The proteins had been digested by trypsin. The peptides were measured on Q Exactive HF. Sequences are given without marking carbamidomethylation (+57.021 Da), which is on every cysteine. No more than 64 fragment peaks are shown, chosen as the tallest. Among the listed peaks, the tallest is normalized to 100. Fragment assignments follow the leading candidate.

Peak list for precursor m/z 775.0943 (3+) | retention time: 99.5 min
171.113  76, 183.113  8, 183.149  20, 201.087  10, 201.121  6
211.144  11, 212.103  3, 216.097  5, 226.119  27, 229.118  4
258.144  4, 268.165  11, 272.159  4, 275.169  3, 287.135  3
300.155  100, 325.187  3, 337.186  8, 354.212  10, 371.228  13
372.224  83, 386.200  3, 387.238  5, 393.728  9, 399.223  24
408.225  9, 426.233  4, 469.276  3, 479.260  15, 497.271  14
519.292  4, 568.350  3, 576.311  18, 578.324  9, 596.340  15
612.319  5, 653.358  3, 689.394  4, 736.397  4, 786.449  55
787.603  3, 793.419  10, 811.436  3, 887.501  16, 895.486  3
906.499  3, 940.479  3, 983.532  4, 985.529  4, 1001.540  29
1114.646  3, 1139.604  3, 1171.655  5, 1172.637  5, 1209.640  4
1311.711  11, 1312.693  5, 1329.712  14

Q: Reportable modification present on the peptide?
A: No, none to report.

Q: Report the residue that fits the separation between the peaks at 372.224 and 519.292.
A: The observed gap, 147.068, agrees with the residue mass of phenylalanine (F), 147.068.

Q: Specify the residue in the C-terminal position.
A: K, lysine.

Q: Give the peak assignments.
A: 171.113 = b2, 183.149 = internal PL-28, 201.087 = internal AE, 201.121 = internal EV-28, 211.144 = internal PL, 216.097 = internal NT, 226.119 = internal PQ, 229.118 = internal EV, 258.144 = y2-17, 268.165 = internal PLG, 272.159 = a3, 275.169 = y2, 287.135 = internal GGTA, 300.155 = b3, 325.187 = internal PLGG, 354.212 = y3-18, 371.228 = a4, 372.224 = y3, 386.200 = internal TGIN, 393.728 = y7^2+, 399.223 = b4, 426.233 = internal INTP, 497.271 = internal PLGGTA, 519.292 = y4, 576.311 = y5, 689.394 = y6, 786.449 = y7, 887.501 = y8, 895.486 = b10, 983.532 = y9-18, 1001.540 = y9, 1171.655 = y11, 1209.640 = b14, 1311.711 = y13-18, 1312.693 = y13-17, 1329.712 = y13

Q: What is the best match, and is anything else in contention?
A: VAEVPLGGTAVGTGINTPLGFPQK (prob. 99%)

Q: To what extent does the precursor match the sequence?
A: The m/z calculates to 775.0934, so the error is +1.2 ppm.

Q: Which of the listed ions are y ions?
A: y2, y3, y4, y5, y6, y7, y8, y9, y11 and y13.

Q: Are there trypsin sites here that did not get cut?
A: None present.

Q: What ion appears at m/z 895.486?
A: The ion observed at m/z 895.486 is b10. It represents the first 10 residues (VAEVPLGGTA), charge 1+.